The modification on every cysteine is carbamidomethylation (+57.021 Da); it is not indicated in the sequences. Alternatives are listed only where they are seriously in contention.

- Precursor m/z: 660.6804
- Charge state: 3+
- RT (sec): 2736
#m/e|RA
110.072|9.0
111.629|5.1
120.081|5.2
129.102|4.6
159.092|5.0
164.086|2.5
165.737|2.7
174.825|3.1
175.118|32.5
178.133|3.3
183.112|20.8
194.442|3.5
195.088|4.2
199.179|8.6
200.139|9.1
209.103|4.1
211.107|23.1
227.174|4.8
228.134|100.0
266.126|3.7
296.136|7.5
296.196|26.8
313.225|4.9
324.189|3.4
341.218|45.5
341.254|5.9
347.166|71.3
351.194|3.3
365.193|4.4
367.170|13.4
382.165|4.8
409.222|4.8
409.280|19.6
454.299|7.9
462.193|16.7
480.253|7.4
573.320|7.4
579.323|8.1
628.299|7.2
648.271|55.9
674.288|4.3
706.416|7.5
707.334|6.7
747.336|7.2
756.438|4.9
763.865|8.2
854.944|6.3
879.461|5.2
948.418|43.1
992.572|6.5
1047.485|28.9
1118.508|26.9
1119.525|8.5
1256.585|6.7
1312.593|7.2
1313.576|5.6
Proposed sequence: INLLLTGHAVSNVWDGDR [99%]
Chemical formula: C87H138N26O27
Calculated monoisotopic mass: 1979.0225 Da
Precursor mass error: -1.6 ppm
Share of listed intensity explained: 75%
Bond coverage: 14 of 17
Taxon: Homo sapiens
Measured neutral mass: 1979.019 Da
Fragment annotation: 175.118 (y1), 347.166 (y3), 462.193 (y4), 648.271 (y5), 747.336 (y6), 948.418 (y8), 1047.485 (y9), 1118.508 (y10), 628.299 (y11^2), 1312.593 (y12), 707.334 (y13^2), 763.865 (y14^2), 228.134 (b2), 341.218 (b3), 454.299 (b4), 211.107 (b2-NH3), 324.189 (b3-NH3), 200.139 (a2), 313.225 (a3), 195.088 (internal-GH), 199.179 (internal-LL-CO), 209.103 (internal-HA), 227.174 (internal-LL), 266.126 (internal-GHA), 296.136 (internal-TGH), 365.193 (internal-GHAV), 367.170 (internal-TGHA), 110.072 (Imm-H), 159.092 (Imm-W)

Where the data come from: Organism(s): Homo sapiens. The spectra were recorded with HCD fragmentation.